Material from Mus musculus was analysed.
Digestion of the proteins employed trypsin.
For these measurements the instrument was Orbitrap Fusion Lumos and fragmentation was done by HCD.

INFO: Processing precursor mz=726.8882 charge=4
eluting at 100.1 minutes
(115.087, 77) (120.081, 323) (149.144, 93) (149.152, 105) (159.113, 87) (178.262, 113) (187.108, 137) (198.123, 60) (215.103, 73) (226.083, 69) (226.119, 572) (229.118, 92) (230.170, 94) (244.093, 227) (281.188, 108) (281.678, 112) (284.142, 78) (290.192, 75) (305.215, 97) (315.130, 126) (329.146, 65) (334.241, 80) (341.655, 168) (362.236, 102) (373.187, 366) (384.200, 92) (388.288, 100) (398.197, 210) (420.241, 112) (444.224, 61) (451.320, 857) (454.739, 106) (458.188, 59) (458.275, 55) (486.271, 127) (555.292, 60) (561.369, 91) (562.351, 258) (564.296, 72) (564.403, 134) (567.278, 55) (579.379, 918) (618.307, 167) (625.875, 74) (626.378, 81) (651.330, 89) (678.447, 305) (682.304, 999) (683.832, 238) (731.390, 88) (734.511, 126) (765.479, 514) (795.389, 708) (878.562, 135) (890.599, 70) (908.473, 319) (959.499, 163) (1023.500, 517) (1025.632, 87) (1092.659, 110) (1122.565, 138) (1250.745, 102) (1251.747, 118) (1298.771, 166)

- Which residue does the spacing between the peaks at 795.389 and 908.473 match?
  That is a gap of 113.084, so it matches leucine or isoleucine (L/I) (residue mass 113.084).

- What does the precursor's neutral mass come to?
  Subtract 1.00728 from the m/z and multiply the result by 4: 2903.524 Da.

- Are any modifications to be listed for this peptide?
  Yes. Modification(s): a TMTpro tag on the N-terminus, oxidation on M2 and a TMTpro tag on K20.

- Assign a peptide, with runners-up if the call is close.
  (+304.21)-DM(+15.99)DLIDVNEAFAPQFLSVQK(+304.21), 0.99

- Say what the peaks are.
  y1 (451.320); y2 (579.379); y2^2 (290.192); y3 (678.447); y4 (765.479); y5 (878.562); y6 (1025.632); y8 (1250.745); y8^2 (625.875); b1 (420.241); b2 (567.278); b3 (682.304); b4 (795.389); b5 (908.473); b6 (1023.500); b7 (1122.565); y2-H2O (561.369); y2-NH3 (562.351); y2-NH3^2 (281.678); b3-CH4SO (618.307); b4-CH4SO (731.390); b6-CH4SO (959.499); int(SV-CO) (159.113); int(SV) (187.108); int(PQ-CO) (198.123); int(DV) (215.103); int(NE-H2O) (226.083); int(PQ) (226.119); int(DL) (229.118); int(NE) (244.093); int(NEA) (315.130); int(DVN) (329.146); int(PQF) (373.187); int(FAPQ) (444.224); int(DVNE) (458.188); int(PQFL) (486.271); imm(F) (120.081); cleaved tag (305.215); y8^2 13C (626.378); y8 13C (1251.747)

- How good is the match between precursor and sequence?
  Since the calculated m/z is 726.8882, the error works out to 0.0 ppm.

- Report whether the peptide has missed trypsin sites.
  No missed cleavages.

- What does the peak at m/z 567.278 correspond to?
  What appears at m/z 567.278 is b2, namely the first 2 residues (DM), charge 1+.

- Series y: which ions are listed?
  y1, y2, y3, y4, y5, y6 and y8.